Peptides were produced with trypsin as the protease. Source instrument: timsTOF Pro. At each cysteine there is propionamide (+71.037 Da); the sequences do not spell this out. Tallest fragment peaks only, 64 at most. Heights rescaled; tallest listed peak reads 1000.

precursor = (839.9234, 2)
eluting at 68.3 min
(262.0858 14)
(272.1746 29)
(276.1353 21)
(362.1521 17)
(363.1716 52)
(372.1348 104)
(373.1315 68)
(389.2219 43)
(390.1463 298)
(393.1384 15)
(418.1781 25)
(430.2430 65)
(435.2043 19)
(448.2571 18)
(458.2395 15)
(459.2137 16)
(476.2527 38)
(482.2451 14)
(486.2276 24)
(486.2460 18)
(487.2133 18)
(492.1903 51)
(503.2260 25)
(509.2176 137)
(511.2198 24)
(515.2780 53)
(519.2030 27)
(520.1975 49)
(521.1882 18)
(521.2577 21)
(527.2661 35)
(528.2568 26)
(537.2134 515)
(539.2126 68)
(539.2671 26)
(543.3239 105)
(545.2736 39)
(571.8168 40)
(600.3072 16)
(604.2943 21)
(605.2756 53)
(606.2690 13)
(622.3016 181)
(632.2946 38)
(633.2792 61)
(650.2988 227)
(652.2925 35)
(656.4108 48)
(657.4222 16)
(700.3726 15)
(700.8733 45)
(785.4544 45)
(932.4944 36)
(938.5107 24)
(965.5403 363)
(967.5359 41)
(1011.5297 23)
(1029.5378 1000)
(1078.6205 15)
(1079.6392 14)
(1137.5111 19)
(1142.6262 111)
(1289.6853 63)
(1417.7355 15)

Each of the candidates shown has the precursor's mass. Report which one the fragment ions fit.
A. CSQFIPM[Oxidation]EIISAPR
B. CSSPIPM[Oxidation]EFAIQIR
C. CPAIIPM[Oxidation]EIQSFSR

Answer: A
The counts of b and y ions that match are 16 for A, 2 for B and 0 for C.

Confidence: very high
Assigned peaks: [(272.17, "y2"), (430.24, "y4"), (543.32, "y5"), (656.41, "y6"), (785.45, "y7"), (932.49, "y8"), (1029.54, "y9"), (515.28, "y9^2"), (1142.63, "y10"), (571.82, "y10^2"), (1289.69, "y11"), (1417.74, "y12"), (262.09, "b2"), (390.15, "b3"), (537.21, "b4"), (650.30, "b5"), (458.24, "y8-NH3^2"), (965.54, "y9-CH4SO"), (1011.53, "y9-H2O"), (700.37, "y12-H2O^2"), (700.87, "y12-NH3^2"), (372.13, "b3-H2O"), (519.20, "b4-H2O"), (632.29, "b5-H2O"), (633.28, "b5-NH3"), (362.15, "a3"), (509.22, "a4"), (622.30, "a5"), (276.14, "internal QF"), (389.22, "internal QFI"), (476.25, "internal SQFI"), (600.31, "internal PM[Oxidation]EII")]